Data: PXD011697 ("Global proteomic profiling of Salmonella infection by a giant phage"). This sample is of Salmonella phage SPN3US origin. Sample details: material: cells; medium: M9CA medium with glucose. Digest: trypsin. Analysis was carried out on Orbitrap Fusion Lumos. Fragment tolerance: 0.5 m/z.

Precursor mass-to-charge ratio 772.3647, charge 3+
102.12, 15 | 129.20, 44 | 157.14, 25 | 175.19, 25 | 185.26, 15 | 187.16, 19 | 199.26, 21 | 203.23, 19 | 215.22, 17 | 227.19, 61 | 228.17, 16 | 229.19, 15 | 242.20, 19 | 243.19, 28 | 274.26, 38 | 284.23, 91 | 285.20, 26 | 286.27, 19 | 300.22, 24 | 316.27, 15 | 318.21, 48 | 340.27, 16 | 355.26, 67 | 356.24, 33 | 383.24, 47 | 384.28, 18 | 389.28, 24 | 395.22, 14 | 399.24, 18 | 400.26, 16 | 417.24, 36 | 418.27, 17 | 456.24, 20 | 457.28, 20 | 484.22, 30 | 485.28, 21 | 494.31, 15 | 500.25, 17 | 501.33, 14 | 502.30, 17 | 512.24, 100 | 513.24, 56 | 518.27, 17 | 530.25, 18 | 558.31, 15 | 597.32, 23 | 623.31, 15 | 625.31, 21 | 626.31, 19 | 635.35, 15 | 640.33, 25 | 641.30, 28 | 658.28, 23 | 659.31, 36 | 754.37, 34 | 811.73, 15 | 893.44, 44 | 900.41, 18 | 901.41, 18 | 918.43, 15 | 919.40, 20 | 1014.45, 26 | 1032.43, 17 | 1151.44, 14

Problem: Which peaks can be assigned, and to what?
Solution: 157.14: b_2-H2O+ or y_1-H2O+ | 175.19: y_1+ | 274.26: y_2+ | 318.21: y_5++ | 389.28: y_3+ | 399.24: b_4-H2O+ | 417.24: b_4+ | 502.30: a_5+ | 512.24: b_5-H2O+ | 530.25: b_5+ | 635.35: y_5+ | 640.33: y_11++ or b_11++ | 754.37: y_13++ | 893.44: y_15++ | 919.40: b_8-H2O+ | 1151.44: y_10+

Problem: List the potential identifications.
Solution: SSQNIYDEVKDTANDVFDVR
Confidence: high, 99%
Next best: none in contention

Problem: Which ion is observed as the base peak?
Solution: Ion: b_5-H2O+. m/z: 512.24. Corresponds to the first 5 residues (SSQNI), charge 1+ after loss of water.

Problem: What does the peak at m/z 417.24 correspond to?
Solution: The peak at m/z 417.24 is b_4+: the first 4 residues (SSQN), charge 1+.